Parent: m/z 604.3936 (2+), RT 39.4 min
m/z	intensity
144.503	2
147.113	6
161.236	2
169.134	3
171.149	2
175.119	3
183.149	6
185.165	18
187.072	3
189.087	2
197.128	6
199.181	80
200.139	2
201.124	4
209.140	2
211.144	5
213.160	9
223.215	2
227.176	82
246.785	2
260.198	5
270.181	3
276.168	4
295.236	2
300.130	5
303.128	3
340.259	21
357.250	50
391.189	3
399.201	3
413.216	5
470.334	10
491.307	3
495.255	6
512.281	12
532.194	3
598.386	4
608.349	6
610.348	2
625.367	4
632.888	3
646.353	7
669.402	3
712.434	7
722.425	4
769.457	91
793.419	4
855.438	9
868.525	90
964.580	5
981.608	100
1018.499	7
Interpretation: IIIVGNQLPIK
Probability correct: 0.99
Alternatives: n/a
Mods: none | Formula: C57H102N14O14 | Monoisotopic mass: 1206.7700 Da | Precursor error: +2.2 ppm | Bonds covered: 8 of 10 | Protein's organism: Arabidopsis thaliana | Neutral mass: 1206.773 Da | Order taken from the database: N6-Q7
Marked peaks: 981.608 y9, 769.457 y7, 868.525 y8, 227.176 b2, 199.181 a2, 357.250 y3, 340.259 b3, 185.165 internal IV-CO, 470.334 y4, 213.160 internal IV, 712.434 y6, 147.113 y1, 183.149 internal LP-CO, 300.130 internal GNQ, 260.198 y2, 211.144 internal LP, 964.580 y9-NH3, 413.216 internal GNQL, 270.181 internal IVG, 491.307 y9 2+, 399.201 internal VGNQ

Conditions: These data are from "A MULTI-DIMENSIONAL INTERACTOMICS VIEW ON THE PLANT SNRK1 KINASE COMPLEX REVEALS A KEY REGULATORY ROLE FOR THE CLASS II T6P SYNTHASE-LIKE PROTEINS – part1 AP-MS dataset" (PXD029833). The sample derives from Arabidopsis thaliana. GSrhino tag affinity purification on IgG magnetic beads from total protein extracts (some with DSP cross-linking or digitonin, or TAP), on-bead or in-solution Trypsin/Lys-C digestion, label-free LC-MS/MS on LTQ Orbitrap Velos or Q Exactive. Protein cleavage by trypsin.